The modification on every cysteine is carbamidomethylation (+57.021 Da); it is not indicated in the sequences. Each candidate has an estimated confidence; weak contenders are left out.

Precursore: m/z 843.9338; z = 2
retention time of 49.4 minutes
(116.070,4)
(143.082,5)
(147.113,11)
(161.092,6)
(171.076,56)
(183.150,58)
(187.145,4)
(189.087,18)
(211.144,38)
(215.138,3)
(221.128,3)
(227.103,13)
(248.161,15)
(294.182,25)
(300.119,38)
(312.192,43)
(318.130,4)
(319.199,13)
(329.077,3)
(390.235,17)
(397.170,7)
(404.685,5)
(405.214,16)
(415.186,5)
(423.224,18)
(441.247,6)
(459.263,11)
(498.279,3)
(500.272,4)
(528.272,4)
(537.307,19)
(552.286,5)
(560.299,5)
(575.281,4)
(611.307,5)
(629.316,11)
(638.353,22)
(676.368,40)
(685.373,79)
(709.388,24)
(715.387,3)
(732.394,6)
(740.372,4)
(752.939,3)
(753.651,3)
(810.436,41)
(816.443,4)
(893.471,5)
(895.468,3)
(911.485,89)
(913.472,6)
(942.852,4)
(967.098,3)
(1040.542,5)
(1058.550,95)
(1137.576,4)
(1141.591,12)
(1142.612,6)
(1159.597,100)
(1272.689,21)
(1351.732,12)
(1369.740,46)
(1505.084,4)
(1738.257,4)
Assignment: STQ[Deamidated]PLTFTTATFAATK
Confidence: 99%
Formula: C76H119N17O26; Calculated monoisotopic mass: 1685.8512 Da; Matched intensity: 89%; Protein match: Protein Tob1 (TOB1, P50616); Species: Homo sapiens; Order taken from the database: S1-T2
Annotated peaks:
- int(AA), 143.08
- y1, 147.11
- a2, 161.09
- b2-H2O, 171.08
- int(PL-CO), 183.15
- int(LT-CO), 187.15
- b2, 189.09
- int(PL), 211.14
- int(LT), 215.14
- int(Q[Deamidated]P), 227.10
- y2, 248.16
- int(PLT-H2O), 294.18
- b3-H2O, 300.12
- int(PLT), 312.19
- b3, 318.13
- y3, 319.20
- y4, 390.24
- b4-H2O, 397.17
- b4, 415.19
- int(PLTF), 459.26
- a5, 500.27
- b5, 528.27
- y5, 537.31
- b6-H2O, 611.31
- b6, 629.32
- y6, 638.35
- y13-H2O^2, 676.37
- y13^2, 685.37
- y7, 709.39
- y8, 810.44
- y9-H2O, 893.47
- y9, 911.49
- y10-H2O, 1040.54
- y10, 1058.55
- y11-H2O, 1141.59
- y11, 1159.60
- y12, 1272.69
- y13-H2O, 1351.73
- y13, 1369.74

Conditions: The sample under study is from Homo sapiens. Protease for the digest: trypsin. Fragmentation technique: HCD.